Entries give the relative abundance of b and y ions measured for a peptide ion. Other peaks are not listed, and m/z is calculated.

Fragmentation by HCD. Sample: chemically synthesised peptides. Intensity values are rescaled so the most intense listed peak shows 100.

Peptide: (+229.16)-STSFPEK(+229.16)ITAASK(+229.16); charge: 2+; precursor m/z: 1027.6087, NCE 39
317.202, 48 [b1]
376.276, 62 [y1]
418.250, 48 [b2]
463.308, 57 [y2]
505.282, 100 [b3]
534.345, 56 [y3]
588.889, 25 [y7^2+]
605.382, 41 [y4]
618.355, 27 [b7^2+]
652.350, 91 [b4]
674.897, 10 [b8^2+]
701.937, 79 [y9^2+]
706.430, 69 [y5]
725.421, 15 [b9^2+]
749.403, 4 [b5]
760.940, 19 [b10^2+]
775.471, 23 [y10^2+]
796.458, 10 [b11^2+]
818.987, 11 [y11^2+]
819.514, 35 [y6]
839.974, 6 [b12^2+]
869.511, 30 [y12^2+]
878.446, 25 [b6]
1176.772, 16 [y7]
1235.704, 29 [b7]
1305.814, 7 [y8]
1348.788, 15 [b8]
1402.867, 39 [y9]
1449.835, 8 [b9]
1520.872, 7 [b10]
1591.910, 8 [b11]

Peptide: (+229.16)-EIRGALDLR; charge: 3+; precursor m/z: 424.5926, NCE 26
175.119, 3 [y1]
288.203, 47 [y2]
314.703, 2 [b3^2+]
359.213, 5 [b1]
457.283, 7 [y8^2+]
492.787, 100 [b7^2+]
549.329, 2 [b8^2+]
644.373, 2 [y6]

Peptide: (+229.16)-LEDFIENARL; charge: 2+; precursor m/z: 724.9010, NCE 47
132.102, 1 [y1]
288.203, 7 [y2]
343.254, 23 [b1]
359.240, 7 [y3]
472.297, 15 [b2]
473.283, 16 [y4]
587.324, 100 [b3]
602.326, 6 [y5]
715.410, 2 [y6]
734.392, 43 [b4]
847.476, 11 [b5]
862.478, 11 [y7]
976.519, 5 [b6]
977.505, 4 [y8]
1090.562, 1 [b7]
1106.548, 3 [y9]

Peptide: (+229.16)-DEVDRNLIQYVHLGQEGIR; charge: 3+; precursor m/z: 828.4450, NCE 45
175.119, 100 [y1]
288.203, 6 [y2]
345.197, 80 [b1]
422.722, 20 [b5^2+]
455.249, 4 [y8^2+]
474.240, 46 [b2]
479.743, 20 [b6^2+]
536.285, 16 [b7^2+]
573.308, 26 [b3]
592.827, 22 [b8^2+]
602.326, 4 [y5]
656.857, 52 [b9^2+]
659.347, 28 [y6]
688.335, 39 [b4]
738.388, 23 [b10^2+]
772.431, 20 [y7]
787.922, 7 [b11^2+]
844.436, 3 [b5]
909.490, 16 [y8]
1008.559, 6 [y9]
1071.563, 3 [b7]
1171.622, 7 [y10]
1184.647, 4 [b8]
1299.680, 4 [y11]
1412.765, 3 [y12]
1475.769, 4 [b10]

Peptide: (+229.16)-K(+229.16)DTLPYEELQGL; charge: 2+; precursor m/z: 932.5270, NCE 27
132.102, 3 [y1]
317.182, 13 [y3]
430.266, 4 [y4]
559.309, 1 [y5]
587.428, 3 [b1]
588.855, 8 [b6^2+]
653.376, 20 [b7^2+]
688.351, 1 [y6]
702.455, 11 [b2]
717.898, 80 [b8^2+]
774.440, 78 [b9^2+]
803.503, 4 [b3]
838.469, 100 [b10^2+]
866.980, 34 [b11^2+]
916.587, 25 [b4]
948.467, 10 [y8]
1176.703, 3 [b6]
1305.745, 4 [b7]
1434.788, 5 [b8]
1547.872, 5 [b9]

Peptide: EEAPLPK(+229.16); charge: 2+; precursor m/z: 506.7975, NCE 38
259.092, 10 [b2]
330.130, 2 [b3]
342.236, 2 [y4^2+]
376.276, 9 [y1]
473.328, 100 [y2]
586.413, 5 [y3]
683.465, 12 [y4]
754.502, 2 [y5]

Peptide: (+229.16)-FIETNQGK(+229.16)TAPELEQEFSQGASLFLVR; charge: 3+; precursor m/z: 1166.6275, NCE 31
175.119, 20 [y1]
377.239, 20 [b1]
490.323, 10 [b2]
619.365, 20 [b3]
688.901, 20 [b8^2+]
739.424, 30 [b9^2+]
774.943, 100 [b10^2+]
862.515, 20 [y8]
887.991, 30 [b12^2+]
944.533, 20 [b13^2+]
990.573, 10 [y9]
1009.054, 30 [b14^2+]
1073.083, 20 [b15^2+]
1077.605, 20 [y10]
1137.604, 30 [b16^2+]
1211.139, 20 [b17^2+]
1224.674, 30 [y11]
1254.655, 10 [b18^2+]
1353.716, 10 [y12]
1481.775, 10 [y13]
1482.771, 20 [b23^2+]
1949.997, 10 [y17]

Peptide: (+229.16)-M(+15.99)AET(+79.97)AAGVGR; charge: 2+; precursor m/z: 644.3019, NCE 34
175.119, 31 [y1]
232.140, 22 [y2]
331.209, 9 [y3]
377.206, 23 [b1]
388.230, 35 [y4]
448.243, 7 [b2]
459.267, 31 [y5]
530.305, 100 [y6]
577.285, 21 [b3]
900.374, 6 [b6]
911.398, 9 [y9]
957.395, 7 [b7]

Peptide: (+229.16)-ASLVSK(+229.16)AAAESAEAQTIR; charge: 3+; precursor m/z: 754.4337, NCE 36
175.119, 71 [y1]
288.203, 12 [y2]
301.207, 37 [b1]
388.239, 34 [b2]
389.251, 11 [y3]
501.323, 45 [b3]
517.309, 6 [y4]
522.845, 55 [b6^2+]
558.363, 69 [b7^2+]
588.346, 60 [y5]
593.882, 80 [b8^2+]
600.392, 42 [b4]
629.400, 45 [b9^2+]
687.424, 15 [b5]
693.922, 71 [b10^2+]
717.389, 13 [y6]
737.438, 39 [b11^2+]
772.956, 41 [b12^2+]
787.939, 12 [y13^2+]
788.426, 25 [y7]
831.455, 46 [y14^2+]
837.477, 100 [b13^2+]
872.996, 53 [b14^2+]
875.458, 58 [y8]
880.989, 37 [y15^2+]
937.025, 40 [b15^2+]
937.531, 46 [y16^2+]
981.047, 54 [y17^2+]
987.549, 22 [b16^2+]
1004.501, 36 [y9]
1044.091, 34 [b17^2+]
1075.538, 56 [y10]
1146.575, 55 [y11]
1217.612, 52 [y12]
1661.902, 6 [y14]

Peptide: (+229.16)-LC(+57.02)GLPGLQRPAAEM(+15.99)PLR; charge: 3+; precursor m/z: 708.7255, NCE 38
175.119, 82 [y1]
343.254, 35 [b1]
385.256, 17 [y3]
503.285, 13 [b2]
532.291, 8 [y4]
560.306, 40 [b3]
612.858, 49 [b9^2+]
673.390, 100 [b4]
696.903, 3 [b11^2+]
726.393, 6 [y13^2+]
732.421, 13 [b12^2+]
782.935, 53 [y14^2+]
796.943, 87 [b13^2+]
827.465, 26 [b6]
870.460, 17 [b14^2+]
891.461, 3 [y16^2+]
900.461, 13 [y8]
940.549, 16 [b7]
975.529, 11 [b16^2+]
1068.607, 5 [b8]

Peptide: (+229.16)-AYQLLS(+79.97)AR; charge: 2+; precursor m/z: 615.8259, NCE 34
175.119, 100 [y1]
246.156, 49 [y2]
301.207, 44 [b1]
464.271, 25 [b2]
592.329, 71 [b3]
705.413, 49 [b4]
818.497, 14 [b5]